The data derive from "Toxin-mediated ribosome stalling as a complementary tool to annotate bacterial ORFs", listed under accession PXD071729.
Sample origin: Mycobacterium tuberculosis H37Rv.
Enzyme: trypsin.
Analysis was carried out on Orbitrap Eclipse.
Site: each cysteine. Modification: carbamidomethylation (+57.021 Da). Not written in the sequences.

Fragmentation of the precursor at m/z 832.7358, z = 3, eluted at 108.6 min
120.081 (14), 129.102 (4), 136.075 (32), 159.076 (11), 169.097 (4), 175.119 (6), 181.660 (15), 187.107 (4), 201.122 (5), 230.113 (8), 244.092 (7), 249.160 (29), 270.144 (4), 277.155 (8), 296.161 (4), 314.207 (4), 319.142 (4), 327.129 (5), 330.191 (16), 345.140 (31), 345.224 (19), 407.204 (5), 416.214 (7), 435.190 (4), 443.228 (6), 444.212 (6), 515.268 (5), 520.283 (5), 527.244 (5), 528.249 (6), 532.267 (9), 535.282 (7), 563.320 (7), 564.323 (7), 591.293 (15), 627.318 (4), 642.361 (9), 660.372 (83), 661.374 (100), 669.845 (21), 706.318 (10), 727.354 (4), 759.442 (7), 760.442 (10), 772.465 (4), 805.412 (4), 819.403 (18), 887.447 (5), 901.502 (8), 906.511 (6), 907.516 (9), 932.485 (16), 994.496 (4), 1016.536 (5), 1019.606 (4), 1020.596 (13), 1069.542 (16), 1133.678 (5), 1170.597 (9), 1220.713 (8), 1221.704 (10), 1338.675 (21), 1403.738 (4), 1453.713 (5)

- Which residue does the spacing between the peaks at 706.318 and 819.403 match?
  gap=113.085; residue=leucine or isoleucine (L/I); residue mass=113.084

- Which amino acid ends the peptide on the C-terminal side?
  R, arginine.

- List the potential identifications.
  LYENGFYGVDPATHLIDMDAVR
Estimated confidence: very high
Other possibilities: none in contention

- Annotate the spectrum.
  120.08 (Imm-F) | 136.08 (Imm-Y) | 175.12 (y1) | 249.16 (a2) | 270.14 (internal PAT) | 277.16 (b2) | 319.14 (internal NGF) | 345.22 (y3) | 407.20 (internal PATH) | 435.19 (internal YGVD) | 443.23 (y4-NH3) | 535.28 (y9²⁺) | 591.29 (y5) | 669.85 (y12²⁺) | 706.32 (y6) | 727.35 (y13²⁺) | 805.41 (y15²⁺) | 819.40 (y7) | 932.49 (y8) | 1069.54 (y9) | 1170.60 (y10) | 1338.68 (y12) | 1453.71 (y13)
Probable co-eluting peptide: TGADVSIIFVPPTFAK/2 at m/z 831.96, with 159.08 (b2) | 230.11 (b3) | 345.14 (b4) | 444.21 (b5) | 563.32 (y5) | 660.37 (y6) | 759.44 (y7) | 906.51 (y8)